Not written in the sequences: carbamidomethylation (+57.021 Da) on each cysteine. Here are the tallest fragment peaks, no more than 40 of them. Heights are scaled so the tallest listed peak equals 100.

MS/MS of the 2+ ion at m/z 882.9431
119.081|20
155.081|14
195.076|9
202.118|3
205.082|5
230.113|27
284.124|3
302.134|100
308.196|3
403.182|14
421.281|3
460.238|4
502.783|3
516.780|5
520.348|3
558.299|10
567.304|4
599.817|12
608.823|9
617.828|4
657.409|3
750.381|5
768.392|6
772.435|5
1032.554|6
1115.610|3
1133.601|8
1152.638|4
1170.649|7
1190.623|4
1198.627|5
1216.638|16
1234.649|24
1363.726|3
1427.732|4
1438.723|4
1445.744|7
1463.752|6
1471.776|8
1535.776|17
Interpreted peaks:
155.081: internal PG
202.118: a2
205.082: y2
230.113: b2
284.124: y3-H2O
302.134: y3
308.196: internal PPL
403.182: y4
421.281: internal PPLI
520.348: internal PPLIV
657.409: internal PPLIVH
768.392: y14^2
1438.723: y13
1445.744: b13-H2O
1463.752: b13
1471.776: y14-CH4SO
1535.776: y14
Plausible peptides: {"TQPPLIVHDM(ox)LTTPGE": "more likely than not"}

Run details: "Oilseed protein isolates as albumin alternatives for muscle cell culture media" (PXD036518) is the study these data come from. The sample: organism: Brassica napus; material: rapeseed protein isolate; extract: alkaline extraction, acid precipitation, soluble at pH 7.2, ultrafiltration 3 kDa. Protein cleavage by trypsin. Peptides were fragmented with HCD and the spectra were recorded on Orbitrap Exploris 480.